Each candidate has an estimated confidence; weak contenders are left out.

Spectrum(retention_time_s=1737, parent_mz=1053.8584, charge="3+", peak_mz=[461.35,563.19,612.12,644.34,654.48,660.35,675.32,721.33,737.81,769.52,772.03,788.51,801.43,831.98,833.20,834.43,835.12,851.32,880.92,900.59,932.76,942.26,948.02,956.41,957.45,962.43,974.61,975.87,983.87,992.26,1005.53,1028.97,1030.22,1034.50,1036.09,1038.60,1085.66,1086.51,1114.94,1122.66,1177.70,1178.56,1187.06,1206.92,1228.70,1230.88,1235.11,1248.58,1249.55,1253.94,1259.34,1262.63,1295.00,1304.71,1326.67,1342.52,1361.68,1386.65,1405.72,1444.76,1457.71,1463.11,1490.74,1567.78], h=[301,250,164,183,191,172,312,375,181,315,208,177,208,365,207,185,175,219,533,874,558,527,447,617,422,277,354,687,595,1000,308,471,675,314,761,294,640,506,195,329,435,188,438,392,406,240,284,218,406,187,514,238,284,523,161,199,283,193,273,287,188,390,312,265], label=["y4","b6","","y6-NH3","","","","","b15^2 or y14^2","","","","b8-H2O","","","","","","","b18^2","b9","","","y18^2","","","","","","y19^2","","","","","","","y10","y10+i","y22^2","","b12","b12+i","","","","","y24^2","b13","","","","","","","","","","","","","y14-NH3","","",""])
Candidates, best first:
1. AFTGEGQKLGSTAPQVLNTSSPAQQAENEAK 0.90
Mods: none | Molecular formula: C133H215N39O50 | Calculated mass: 3158.5480 Da | Precursor mass error: +1.7 ppm | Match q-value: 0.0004 | Organism: Rattus norvegicus | Neutral mass: 3158.553 Da | Residues whose order the peaks leave open: A1-G6, K8-L9, G10-T12, P14-N18, T19-S21, P22-E27, N28-K31

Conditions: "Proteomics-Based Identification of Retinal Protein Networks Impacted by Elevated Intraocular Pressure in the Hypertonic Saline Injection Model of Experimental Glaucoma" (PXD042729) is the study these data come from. Origin (species): Rattus norvegicus. Sample details: strain: Brown Norway; material: retina; health: ocular hypertension; treatment: hypertonic saline episcleral vein injection; time: 3 weeks after ocular hypertension. Protease for the digest: trypsin. Instrument | LTQ Orbitrap Velos. Fragment masses are of low resolution, good to about 0.5 m/z.